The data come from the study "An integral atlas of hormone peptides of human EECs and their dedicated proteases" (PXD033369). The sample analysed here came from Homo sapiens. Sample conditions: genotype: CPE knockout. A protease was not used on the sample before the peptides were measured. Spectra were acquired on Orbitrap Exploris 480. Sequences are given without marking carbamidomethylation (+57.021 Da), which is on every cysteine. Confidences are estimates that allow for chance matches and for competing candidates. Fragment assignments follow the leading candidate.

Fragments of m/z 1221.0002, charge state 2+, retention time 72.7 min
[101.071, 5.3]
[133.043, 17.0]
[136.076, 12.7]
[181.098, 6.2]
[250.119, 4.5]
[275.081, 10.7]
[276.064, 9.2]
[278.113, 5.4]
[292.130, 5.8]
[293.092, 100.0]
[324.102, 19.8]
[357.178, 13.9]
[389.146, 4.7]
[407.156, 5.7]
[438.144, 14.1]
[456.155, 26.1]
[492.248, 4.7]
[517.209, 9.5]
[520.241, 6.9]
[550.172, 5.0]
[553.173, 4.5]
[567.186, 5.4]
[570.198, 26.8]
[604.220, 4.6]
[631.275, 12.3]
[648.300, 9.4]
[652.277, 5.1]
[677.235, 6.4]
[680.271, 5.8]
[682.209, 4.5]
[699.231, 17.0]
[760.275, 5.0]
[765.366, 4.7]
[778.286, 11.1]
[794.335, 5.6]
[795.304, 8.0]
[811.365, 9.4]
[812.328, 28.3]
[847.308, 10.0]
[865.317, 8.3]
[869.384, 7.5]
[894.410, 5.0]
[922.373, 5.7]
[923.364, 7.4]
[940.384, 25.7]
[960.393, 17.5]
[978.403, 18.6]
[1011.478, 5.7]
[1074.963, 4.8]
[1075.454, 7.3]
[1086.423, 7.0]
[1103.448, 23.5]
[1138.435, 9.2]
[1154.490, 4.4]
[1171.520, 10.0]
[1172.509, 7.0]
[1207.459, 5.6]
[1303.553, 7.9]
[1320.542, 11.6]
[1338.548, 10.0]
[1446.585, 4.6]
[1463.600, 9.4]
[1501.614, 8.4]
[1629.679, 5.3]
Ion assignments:
101.071 imm(Q)
133.043 imm(C(cam))
136.076 imm(Y)
250.119 NY-CO internal
275.081 y2-H2O
276.064 y2-NH3
278.113 NY internal
292.130 YQ internal
293.092 y2
324.102 YC internal
357.178 b3
389.146 ENY-H2O internal
407.156 ENY internal
438.144 y3-H2O
456.155 y3
492.248 SLYQ internal
517.209 b4
520.241 LENY internal
550.172 QCCT internal
553.173 y4-NH3
567.186 ENYC internal
570.198 y4
677.235 b5
682.209 y5-NH3
760.275 b6-H2O
778.286 b6
795.304 y6-NH3
812.328 y6
847.308 b7-H2O
865.317 b7
922.373 y7-H2O
923.364 y7-NH3
940.384 y7
960.393 b8-H2O
978.403 b8
1086.423 y8-NH3
1103.448 y8
1138.435 b9
1207.459 b10-H2O
1303.553 y10
1320.542 b11-H2O
1338.548 b11
1463.600 y11
1501.614 b12
1629.679 b13
Ranked matches:
1. VEQCCTSICSLYQLENYCN | 0.99
Precursor mass error: +2.2 ppm | Bond coverage: 13 of 18 | From protein: Insulin (INS, P01308) | Position in protein: 92-110 | Taxon: Homo sapiens | Observed mass: 2439.986 Da